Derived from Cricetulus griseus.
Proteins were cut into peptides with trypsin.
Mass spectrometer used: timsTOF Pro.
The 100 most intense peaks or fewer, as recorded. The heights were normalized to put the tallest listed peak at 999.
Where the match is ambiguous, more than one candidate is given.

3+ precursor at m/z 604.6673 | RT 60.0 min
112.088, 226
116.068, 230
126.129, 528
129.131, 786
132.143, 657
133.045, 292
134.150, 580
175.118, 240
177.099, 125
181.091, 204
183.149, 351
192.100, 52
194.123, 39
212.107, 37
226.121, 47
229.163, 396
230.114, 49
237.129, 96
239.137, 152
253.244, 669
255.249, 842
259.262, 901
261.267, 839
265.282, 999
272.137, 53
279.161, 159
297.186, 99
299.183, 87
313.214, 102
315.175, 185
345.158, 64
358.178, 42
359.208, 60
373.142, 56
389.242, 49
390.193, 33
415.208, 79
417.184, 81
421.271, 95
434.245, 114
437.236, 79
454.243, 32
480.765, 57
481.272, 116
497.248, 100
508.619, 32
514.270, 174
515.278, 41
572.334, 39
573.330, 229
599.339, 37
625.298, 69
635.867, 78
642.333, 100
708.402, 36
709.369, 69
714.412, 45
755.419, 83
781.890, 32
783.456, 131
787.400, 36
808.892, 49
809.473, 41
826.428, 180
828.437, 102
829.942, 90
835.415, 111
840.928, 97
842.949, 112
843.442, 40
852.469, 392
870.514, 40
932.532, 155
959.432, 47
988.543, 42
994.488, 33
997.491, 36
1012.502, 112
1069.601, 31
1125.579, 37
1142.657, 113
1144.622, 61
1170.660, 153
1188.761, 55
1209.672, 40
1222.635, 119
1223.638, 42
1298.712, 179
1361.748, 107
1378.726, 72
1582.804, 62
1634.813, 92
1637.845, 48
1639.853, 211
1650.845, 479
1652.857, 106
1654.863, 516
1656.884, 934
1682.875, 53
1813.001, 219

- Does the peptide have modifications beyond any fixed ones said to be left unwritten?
  Yes: a TMTpro tag on the N-terminus and carbamidomethylation on C5.

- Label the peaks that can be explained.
  175.118 y1 +R
514.270 y4 +PQN
642.333 y5 +Q
755.419 y6 +L
852.469 y7 +P
1012.502 y8 +C(cam)
1125.579 y9 +L
1222.635 y10 +P
1378.726 y11 +R
480.765 b5(2+)
1170.660 b7 +PL
1298.712 b8 +Q
1637.845 b11 +PQN
272.137 y2-NH3
497.248 y4-NH3
625.298 y5-NH3
573.330 b2-NH3
783.456 b4-NH3
1142.657 a7
112.088 imm. R-NH3
126.129 reporter
129.131 reporter
132.143 reporter
134.150 reporter
515.278 y4 isotope
1223.638 y10 isotope

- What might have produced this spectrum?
  * (tmtpro)-ERPLC(cam)PLQPQNR, probability 0.99

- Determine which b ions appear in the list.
  b5, b7, b8 and b11.

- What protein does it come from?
  Clustered mitochondria protein homolog (Cluh, A0A9J7GCB7), residues 234 to 245; it is shared, with other genes numbering 1.

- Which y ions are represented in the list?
  y1, y4, y5, y6, y7, y8, y9, y10 and y11.

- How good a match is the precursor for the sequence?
  m/z calculated: 604.6672. Resulting error: +0.2 ppm.